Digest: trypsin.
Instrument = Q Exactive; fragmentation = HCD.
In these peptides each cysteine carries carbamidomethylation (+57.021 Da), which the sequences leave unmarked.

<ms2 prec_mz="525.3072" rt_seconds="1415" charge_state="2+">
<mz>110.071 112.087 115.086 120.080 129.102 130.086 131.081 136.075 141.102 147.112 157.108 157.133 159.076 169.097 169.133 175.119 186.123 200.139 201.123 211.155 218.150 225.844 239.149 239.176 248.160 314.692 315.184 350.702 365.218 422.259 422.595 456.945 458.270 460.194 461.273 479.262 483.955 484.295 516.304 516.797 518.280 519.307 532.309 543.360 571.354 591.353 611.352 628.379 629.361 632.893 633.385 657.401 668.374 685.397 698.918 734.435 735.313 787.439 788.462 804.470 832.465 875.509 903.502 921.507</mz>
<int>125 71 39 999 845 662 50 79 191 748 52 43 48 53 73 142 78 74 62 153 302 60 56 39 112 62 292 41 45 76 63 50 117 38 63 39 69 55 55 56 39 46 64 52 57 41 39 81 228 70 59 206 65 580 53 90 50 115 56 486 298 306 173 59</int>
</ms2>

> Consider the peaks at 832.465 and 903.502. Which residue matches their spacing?
The observed gap, 71.037, agrees with the residue mass of alanine (A), 71.037.

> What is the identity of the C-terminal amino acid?
K = lysine.

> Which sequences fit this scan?
RVTTLGGFAK, probability 99%

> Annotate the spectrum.
y1 (147.11) | y2 (218.15) | y3 (365.22) | y5 (479.26) | b4 (458.27) | b5 (571.35) | b6 (628.38) | b6(2+) (314.69) | b7 (685.40) | b8 (832.47) | b9 (903.50) | y1-18 (129.10) | y1-17 (130.09) | y2-18 (200.14) | y2-17 (201.12) | b2-17 (239.15) | b6-17 (611.35) | b7-17 (668.37) | a5 (543.36) | a7 (657.40) | a8 (804.47) | a9 (875.51) | p-18(2+) (516.30) | p-17(2+) (516.80) | Imm-R-17 (112.09) | Imm-F (120.08)

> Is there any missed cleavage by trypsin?
1 found, after R1.

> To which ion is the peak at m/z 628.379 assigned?
The peak at m/z 628.379 comes from b6, that is, the first 6 residues (RVTTLG), charge 1+.

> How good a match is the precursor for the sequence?
The error is -2.9 ppm relative to the theoretical m/z of 525.3087.